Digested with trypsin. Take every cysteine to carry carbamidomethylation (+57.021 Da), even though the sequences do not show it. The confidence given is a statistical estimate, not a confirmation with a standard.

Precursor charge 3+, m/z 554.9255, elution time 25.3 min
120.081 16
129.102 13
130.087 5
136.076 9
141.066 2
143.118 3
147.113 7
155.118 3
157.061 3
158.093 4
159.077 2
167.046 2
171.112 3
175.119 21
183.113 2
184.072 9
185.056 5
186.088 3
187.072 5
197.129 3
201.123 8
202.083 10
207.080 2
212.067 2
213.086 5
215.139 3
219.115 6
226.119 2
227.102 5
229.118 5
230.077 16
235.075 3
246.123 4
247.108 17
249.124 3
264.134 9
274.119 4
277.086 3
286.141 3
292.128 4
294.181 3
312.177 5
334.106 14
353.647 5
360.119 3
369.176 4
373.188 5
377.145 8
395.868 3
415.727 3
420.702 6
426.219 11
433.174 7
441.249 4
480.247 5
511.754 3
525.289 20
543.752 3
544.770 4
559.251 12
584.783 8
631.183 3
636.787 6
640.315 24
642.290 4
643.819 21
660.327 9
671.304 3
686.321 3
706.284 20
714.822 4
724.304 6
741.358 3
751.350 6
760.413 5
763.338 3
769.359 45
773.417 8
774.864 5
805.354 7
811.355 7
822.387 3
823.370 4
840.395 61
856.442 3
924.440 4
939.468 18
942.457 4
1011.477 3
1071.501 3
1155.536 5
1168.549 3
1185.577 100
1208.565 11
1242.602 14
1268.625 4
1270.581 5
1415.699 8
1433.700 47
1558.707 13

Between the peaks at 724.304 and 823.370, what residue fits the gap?
The separation is 99.066, consistent with valine (V) at residue mass 99.068.

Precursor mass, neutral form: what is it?
Mass (neutral) 1661.755 Da, computed as (m/z − 1.00728) × 3.

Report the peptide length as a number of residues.
14 residues in total.

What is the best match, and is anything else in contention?
QYVGEM[Oxidation]VAEDVNHR - firm

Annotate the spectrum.
840.395 -> y7, 769.359 -> y6, 640.315 -> y5, 175.119 -> y1, 706.284 -> b6-H2O, 525.289 -> y4, 939.468 -> y8, 334.106 -> internal GEM[Oxidation], 559.251 -> b5-H2O, 1208.565 -> y11-CH4SO, 426.219 -> y3, 264.134 -> a2, 136.076 -> imm. Y, 433.174 -> internal VGEM[Oxidation], 805.354 -> b7-H2O, 420.702 -> y7++, 724.304 -> b6, 636.787 -> y11++, 751.350 -> y6-H2O, 373.188 -> b3-H2O, 312.177 -> y2, 823.370 -> b7, 158.093 -> y1-NH3, 274.119 -> b2-H2O, 292.128 -> b2, 822.387 -> y7-H2O, 543.752 -> y9++, 286.141 -> internal VGE, 686.321 -> y12++, 511.754 -> y9-CH4SO++

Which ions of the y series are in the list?
y1, y2, y3, y4, y5, y6, y7, y8, y9, y11 and y12.

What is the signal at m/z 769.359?
The ion y6 gives the peak at m/z 769.359; it corresponds to the last 6 residues (EDVNHR), charge 1+.

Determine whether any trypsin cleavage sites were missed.
There are none.